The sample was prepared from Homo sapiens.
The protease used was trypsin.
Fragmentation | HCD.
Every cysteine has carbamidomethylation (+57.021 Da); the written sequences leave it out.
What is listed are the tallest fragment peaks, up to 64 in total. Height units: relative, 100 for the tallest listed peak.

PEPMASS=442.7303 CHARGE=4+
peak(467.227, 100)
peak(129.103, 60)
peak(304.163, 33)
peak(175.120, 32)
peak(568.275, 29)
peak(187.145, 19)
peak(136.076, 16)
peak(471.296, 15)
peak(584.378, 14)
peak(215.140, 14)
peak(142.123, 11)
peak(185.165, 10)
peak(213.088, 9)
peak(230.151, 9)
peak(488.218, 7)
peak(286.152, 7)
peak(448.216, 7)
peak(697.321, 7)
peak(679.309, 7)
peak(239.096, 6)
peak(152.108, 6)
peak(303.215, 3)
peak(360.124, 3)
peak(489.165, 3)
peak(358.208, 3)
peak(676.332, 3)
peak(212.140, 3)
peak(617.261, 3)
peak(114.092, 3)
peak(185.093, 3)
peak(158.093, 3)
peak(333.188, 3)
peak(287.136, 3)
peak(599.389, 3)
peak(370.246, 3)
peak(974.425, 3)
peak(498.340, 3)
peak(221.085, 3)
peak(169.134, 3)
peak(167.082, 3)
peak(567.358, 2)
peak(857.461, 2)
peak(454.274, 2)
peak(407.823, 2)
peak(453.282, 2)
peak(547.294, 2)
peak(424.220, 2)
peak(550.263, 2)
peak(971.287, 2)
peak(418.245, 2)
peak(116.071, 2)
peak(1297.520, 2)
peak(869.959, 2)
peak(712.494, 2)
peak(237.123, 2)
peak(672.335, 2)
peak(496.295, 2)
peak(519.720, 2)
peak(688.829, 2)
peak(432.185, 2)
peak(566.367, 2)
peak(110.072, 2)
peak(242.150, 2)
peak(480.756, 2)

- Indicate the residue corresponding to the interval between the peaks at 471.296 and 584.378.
  Taking the difference yields 113.082, in agreement with leucine or isoleucine (L/I), residue mass 113.084.

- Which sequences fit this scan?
  LTKQIKPDM(ox)ETYER (confident)

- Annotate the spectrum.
  467.227 → y3
304.163 → y2
175.120 → y1
568.275 → y4
187.145 → a2
136.076 → Y immonium
471.296 → b4
584.378 → b5
215.140 → b2
213.088 → internal-PD
230.151 → internal-TK
488.218 → internal-KPDM(ox)
286.152 → y2-H2O
697.321 → y5
679.309 → y5-H2O
360.124 → internal-PDM(ox)
489.165 → internal-PDM(ox)E
358.208 → internal-TKQ
212.140 → internal-TK-H2O
185.093 → internal-PD-CO
158.093 → y1-NH3
287.136 → y2-NH3
370.246 → internal-KQI
498.340 → internal-KQIK
567.358 → b5-NH3
453.282 → b4-H2O
550.263 → y4-H2O
519.720 → y8-H2O 2+
566.367 → b5-H2O
242.150 → internal-QI